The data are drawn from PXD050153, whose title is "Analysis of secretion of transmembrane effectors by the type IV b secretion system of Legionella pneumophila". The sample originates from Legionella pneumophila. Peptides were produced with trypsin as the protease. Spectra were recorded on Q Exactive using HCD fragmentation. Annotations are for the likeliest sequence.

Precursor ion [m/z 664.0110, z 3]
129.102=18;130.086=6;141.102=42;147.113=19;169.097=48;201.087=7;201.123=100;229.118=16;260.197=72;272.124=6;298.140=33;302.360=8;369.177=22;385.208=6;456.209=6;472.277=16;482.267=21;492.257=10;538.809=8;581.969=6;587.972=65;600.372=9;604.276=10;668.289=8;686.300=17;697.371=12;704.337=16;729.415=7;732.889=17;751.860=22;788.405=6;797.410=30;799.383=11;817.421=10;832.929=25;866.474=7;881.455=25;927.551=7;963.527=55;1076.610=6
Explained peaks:
147.113: y1
260.197: y2
472.277: y4
600.372: y5
729.415: y6
866.474: y7
963.527: y8
482.267: y8++
1076.610: y9
538.809: y9++
697.371: y12++
732.889: y13++
797.410: y14++
832.929: y15++
881.455: y16++
587.972: y16+++
229.118: b2
129.102: y1-H2O
130.086: y1-NH3
788.405: y14-H2O++
201.123: a2
141.102: int. PA-CO
169.097: int. PA
201.087: int. AE
272.124: int. AEA
298.140: int. PAE
369.177: int. PAEA
456.209: int. PAEAS
492.257: int. PHEK
704.337: int. PHEKPD
Candidates:
#1 DIPAEASTEIPHEKPDIK (99%)
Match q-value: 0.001